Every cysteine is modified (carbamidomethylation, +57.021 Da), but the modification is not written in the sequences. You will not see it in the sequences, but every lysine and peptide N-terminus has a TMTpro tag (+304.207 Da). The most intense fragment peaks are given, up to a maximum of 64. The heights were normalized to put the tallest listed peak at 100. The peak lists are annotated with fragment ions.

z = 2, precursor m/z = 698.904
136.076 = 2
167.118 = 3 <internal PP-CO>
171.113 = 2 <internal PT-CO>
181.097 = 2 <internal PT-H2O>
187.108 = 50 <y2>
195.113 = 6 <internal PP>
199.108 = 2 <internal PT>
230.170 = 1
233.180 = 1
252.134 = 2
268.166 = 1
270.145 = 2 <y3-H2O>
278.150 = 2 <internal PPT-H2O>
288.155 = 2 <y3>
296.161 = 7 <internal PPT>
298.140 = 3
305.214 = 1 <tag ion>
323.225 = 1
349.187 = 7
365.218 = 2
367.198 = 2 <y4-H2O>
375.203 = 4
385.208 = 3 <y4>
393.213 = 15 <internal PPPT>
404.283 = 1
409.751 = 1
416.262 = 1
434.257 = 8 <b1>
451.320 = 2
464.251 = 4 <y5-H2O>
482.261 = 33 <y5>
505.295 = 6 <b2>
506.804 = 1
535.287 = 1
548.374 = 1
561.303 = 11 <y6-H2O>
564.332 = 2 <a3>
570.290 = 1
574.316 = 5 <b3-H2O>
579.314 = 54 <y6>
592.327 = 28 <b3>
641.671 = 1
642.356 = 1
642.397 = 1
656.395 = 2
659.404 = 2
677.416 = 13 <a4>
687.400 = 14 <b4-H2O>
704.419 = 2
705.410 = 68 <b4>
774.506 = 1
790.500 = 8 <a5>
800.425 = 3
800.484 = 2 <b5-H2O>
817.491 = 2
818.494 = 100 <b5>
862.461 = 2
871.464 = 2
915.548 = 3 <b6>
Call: EASIIPPPTPA, confident, 99%
Mods: only the fixed ones
Molecular formula: C58[13C]7H106N12[15N]2O19
Theoretical neutral mass: 1395.7934 Da
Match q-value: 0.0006
From protein: [F-actin]-monooxygenase MICAL3 (Mical3, Q8CJ19)
Protein positions: 1482-1492
Taxon: Mus musculus
Termini: one end was not made by the enzyme
Order taken from the database: P10-A11

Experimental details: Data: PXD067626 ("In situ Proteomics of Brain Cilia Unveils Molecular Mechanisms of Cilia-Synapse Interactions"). organism=Mus musculus. The sample: extract: streptavidin-enriched biotinylated proteins; fraction: fraction 4. enzyme=trypsin. Which fragmentation method? HCD.